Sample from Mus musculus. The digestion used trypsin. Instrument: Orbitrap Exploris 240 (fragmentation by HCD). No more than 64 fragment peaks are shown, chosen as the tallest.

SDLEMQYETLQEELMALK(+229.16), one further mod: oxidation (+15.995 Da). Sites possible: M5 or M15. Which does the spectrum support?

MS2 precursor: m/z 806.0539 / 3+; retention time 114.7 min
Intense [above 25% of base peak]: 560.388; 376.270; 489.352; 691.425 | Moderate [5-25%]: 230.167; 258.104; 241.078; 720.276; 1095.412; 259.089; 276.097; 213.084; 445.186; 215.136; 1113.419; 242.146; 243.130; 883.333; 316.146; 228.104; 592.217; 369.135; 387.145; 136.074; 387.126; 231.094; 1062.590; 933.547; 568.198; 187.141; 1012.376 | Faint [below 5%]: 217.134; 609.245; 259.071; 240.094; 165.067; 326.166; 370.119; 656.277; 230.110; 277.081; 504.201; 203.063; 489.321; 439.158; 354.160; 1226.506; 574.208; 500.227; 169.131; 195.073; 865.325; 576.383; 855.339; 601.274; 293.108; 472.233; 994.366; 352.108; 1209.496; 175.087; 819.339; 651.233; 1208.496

M5 accounts for y4 at 691.425, b6 at 720.276 and b9 at 1113.419, which M15 cannot do. So it is M5: SDLEM(+15.99)QYETLQEELMALK(+229.16).

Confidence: confident, 99%
Peak labels:
560.388,y3
376.270,y1
489.352,y2
691.425,y4
230.167,intact tag
258.104,internal-QE
241.078,internal-EE-H2O
720.276,b6
1095.412,b9-H2O
259.089,internal-EE
276.097,internal-M(+15.99)Q
213.084,internal-ET-H2O
445.186,b4
215.136,internal-TL
1113.419,b9
242.146,internal-LQ
243.130,internal-LE
883.333,b7
316.146,b3
592.217,b5
369.135,internal-QEE-H2O
387.145,internal-QEE
136.074,imm. Y
231.094,internal-ET
1062.590,y7
933.547,y6
568.198,internal-EM(+15.99)QY
187.141,internal-TL-CO
1012.376,b8
259.071,internal-EM(+15.99)-H2O
240.094,internal-QE-H2O
656.277,b6-CH4SO
230.110,internal-QE-CO
277.081,internal-EM(+15.99)
203.063,b2
439.158,internal-M(+15.99)QY
1226.506,b10
574.208,b5-H2O
500.227,internal-LQEE
865.325,b7-H2O
855.339,a7
293.108,internal-YE
472.233,internal-ETLQ
994.366,b8-H2O
1209.496,b10-H2O M+1
819.339,b7-CH4SO
1208.496,b10-H2O